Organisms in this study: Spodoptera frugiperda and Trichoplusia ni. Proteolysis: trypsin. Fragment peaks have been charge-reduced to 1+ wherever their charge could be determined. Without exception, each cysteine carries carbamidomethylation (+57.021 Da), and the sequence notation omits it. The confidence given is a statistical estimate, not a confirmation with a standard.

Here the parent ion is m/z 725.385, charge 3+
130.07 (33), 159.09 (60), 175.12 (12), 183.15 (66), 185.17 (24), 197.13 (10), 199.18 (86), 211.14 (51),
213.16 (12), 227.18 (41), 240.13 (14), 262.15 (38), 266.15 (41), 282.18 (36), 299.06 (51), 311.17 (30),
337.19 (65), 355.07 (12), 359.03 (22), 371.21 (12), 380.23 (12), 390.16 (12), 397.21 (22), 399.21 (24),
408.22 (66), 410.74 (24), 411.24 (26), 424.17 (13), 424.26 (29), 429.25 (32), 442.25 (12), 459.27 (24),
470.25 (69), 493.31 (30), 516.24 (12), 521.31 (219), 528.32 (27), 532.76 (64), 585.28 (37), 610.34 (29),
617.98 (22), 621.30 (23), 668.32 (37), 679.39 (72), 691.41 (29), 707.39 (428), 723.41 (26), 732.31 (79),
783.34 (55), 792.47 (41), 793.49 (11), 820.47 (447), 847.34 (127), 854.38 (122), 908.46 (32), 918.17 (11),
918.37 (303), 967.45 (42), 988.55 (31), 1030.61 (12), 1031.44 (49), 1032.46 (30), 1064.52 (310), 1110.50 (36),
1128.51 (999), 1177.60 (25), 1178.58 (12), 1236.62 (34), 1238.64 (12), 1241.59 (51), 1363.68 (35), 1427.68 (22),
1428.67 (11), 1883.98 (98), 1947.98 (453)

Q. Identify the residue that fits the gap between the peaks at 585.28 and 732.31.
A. For a gap of 147.03, the match is methionine (M) with oxidation, with residue mass 147.04.

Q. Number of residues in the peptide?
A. The peptide has 20 residues.

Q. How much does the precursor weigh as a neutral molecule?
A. Result 2173.133 Da; calc: (m/z − 1.00728) × 3.

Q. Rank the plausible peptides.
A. LLPPAAALWLPLADM[+15.9949]DAHSR (prob. 99%)

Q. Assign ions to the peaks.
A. W immonium at 159.09, y1 at 175.12, LP-CO internal at 183.15, a2 at 199.18, LP internal at 211.14, b2 at 227.18, PAA internal at 240.13, y2 at 262.15, PPA internal at 266.15, PLA internal at 282.18, PAAA internal at 311.17, PPAA internal at 337.19, ALW internal at 371.21, y3 at 399.21, PPAAA internal at 408.22, y7++ at 424.17, PAAAL internal at 424.26, AALW internal at 442.25, y4 at 470.25, y9++ at 516.24, PPAAAL internal at 521.31, y5 at 585.28, PAAALW internal at 610.34, y11++ at 621.30, y6-CH4SO at 668.32, y6 at 732.31, y7-CH4SO at 783.34, y7 at 847.34, y8-CH4SO at 854.38, y8 at 918.37, y9-CH4SO at 967.45, y10-CH4SO at 1064.52, y10-H2O at 1110.50, y10 at 1128.51, y11-CH4SO at 1177.60, y11 at 1241.59, y12-CH4SO at 1363.68, y12 at 1427.68, y18-CH4SO at 1883.98, y18 at 1947.98

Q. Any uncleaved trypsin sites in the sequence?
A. The peptide contains none.

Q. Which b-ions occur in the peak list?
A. b2.

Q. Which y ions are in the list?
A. y1, y2, y3, y4, y5, y6, y7, y8, y9, y10, y11, y12 and y18.

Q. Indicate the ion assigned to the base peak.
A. The ion observed at m/z 1128.51 is y10. It represents the last 10 residues (PLADMDAHSR), charge 1+.